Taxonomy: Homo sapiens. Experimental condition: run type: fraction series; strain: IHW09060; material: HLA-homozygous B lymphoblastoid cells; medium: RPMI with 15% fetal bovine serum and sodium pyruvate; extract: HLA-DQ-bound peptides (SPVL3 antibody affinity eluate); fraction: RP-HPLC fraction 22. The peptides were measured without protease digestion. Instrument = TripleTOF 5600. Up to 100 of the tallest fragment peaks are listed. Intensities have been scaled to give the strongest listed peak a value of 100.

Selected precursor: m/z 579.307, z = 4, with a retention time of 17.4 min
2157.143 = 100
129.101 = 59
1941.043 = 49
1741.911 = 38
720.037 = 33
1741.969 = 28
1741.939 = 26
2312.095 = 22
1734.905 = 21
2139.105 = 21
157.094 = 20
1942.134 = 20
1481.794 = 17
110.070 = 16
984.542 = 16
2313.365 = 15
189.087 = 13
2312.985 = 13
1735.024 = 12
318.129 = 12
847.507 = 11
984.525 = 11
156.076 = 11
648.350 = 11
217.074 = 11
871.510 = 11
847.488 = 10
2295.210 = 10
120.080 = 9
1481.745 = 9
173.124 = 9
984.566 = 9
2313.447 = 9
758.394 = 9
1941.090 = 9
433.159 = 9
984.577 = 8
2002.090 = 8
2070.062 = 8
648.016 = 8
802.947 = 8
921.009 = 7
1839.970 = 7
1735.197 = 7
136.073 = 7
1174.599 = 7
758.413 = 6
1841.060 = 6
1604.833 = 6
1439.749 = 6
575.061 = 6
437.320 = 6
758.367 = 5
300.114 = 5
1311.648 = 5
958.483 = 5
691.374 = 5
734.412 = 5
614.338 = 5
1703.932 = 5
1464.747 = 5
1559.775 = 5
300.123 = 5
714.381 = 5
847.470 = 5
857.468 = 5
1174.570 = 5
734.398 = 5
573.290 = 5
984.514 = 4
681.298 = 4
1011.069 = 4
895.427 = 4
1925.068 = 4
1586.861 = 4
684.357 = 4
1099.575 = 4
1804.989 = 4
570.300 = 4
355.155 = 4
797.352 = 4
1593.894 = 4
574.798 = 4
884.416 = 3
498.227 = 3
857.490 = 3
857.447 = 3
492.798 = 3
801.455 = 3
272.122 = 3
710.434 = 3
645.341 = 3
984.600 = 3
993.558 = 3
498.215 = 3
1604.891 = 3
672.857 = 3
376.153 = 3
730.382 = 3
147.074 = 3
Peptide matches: {"GVSETVFLPREDHLFRKFH": "99%"}
Modifications: none
Matched intensity: 32%
Bond coverage: 10 of 18
Protein: HLA class II histocompatibility antigen, DR alpha chain (HLA-DRA, P01903)
Protein positions: 156-174
Protein's organism: Homo sapiens
Matched peaks: {"immonium H": 110.070, "immonium F": 120.080, "a2": 129.101, "y1": 156.076, "b2": 157.094, "int(SET-18)": 300.123, "int(SET)": 318.129, "b4-18": 355.155, "y7^2": 492.798, "int(PRED)": 498.227, "y4-17": 570.300, "b6": 573.290, "precursor-18^4": 574.798, "precursor-17^4": 575.061, "y14^3": 614.338, "y15^3": 648.016, "y15^3+i": 648.350, "y10-17^2": 684.357, "y17^3": 720.037, "y5": 734.412, "y6": 847.488, "y14^2": 921.009, "y7": 984.542, "y8": 1099.575, "y11-17": 1464.747, "y11": 1481.794, "y13": 1741.939, "y14": 1841.060, "y15-17": 1925.068}